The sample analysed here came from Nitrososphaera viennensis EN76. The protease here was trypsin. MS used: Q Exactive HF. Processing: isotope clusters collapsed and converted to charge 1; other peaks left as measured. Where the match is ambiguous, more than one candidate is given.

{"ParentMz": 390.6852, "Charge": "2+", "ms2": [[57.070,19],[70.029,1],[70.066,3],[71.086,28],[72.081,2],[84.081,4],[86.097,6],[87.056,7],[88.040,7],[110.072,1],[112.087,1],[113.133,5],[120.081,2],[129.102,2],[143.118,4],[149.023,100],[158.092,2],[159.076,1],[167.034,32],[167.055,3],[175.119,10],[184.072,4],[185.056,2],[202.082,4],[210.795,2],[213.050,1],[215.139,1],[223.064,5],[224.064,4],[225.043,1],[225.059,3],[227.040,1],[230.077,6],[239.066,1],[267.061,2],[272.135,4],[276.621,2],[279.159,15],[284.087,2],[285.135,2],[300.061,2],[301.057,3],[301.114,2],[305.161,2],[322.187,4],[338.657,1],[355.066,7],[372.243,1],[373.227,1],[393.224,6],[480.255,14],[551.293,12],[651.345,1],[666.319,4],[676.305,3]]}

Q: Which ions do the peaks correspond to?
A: a1 (87.056), imm(D) (88.040), imm(R-17) (112.087), imm(F) (120.081), y1-17 (158.092), y1 (175.119), a2 (202.082), b2-17 (213.050), b2 (230.077), b3-17 (284.087), b3 (301.114), y2-17 (305.161), y2 (322.187), y3 (393.224), y4 (480.255), y5 (551.293), y6 (666.319)

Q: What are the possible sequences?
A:
1. NDASAFR | 99%

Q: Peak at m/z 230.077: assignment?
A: The ion at m/z 230.077 is b2, corresponding to the first 2 residues (ND), charge 1+.

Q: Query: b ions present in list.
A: b2 and b3.